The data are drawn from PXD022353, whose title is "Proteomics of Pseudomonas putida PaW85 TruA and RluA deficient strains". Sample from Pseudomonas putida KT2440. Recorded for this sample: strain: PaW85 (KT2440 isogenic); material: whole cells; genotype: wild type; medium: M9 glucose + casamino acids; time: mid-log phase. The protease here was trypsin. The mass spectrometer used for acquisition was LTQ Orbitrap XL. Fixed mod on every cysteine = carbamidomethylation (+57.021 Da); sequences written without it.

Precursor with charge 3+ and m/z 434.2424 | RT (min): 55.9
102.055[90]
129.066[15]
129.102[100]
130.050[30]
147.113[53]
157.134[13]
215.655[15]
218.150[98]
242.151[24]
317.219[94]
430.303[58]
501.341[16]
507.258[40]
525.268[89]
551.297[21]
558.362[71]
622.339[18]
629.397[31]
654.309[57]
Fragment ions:
| m/z | ion |
|---|---|
| 147.11 | y1+ |
| 218.15 | y2+ |
| 317.22 | y3+ |
| 430.30 | y4+ |
| 215.66 | y4++ |
| 501.34 | y5+ |
| 558.36 | y6+ |
| 629.40 | y7+ |
| 129.10 | y1-H2O+ |
| 525.27 | b5-H2O+ |
| 654.31 | b6-H2O+ |
| 102.06 | a1+ |
| 129.07 | int(AG) |
| 242.15 | int(GAI) |
What it could be:
- EGEKVEAGAIVAK 99%
Modified residues: none; Chemical formula: C56H97N15O20; Monoisotopic mass: 1299.7034 Da; Intensity explained: 87%; Bonds covered: 7 of 12; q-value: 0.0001; Species: Pseudomonas putida; Neutral mass: 1299.705 Da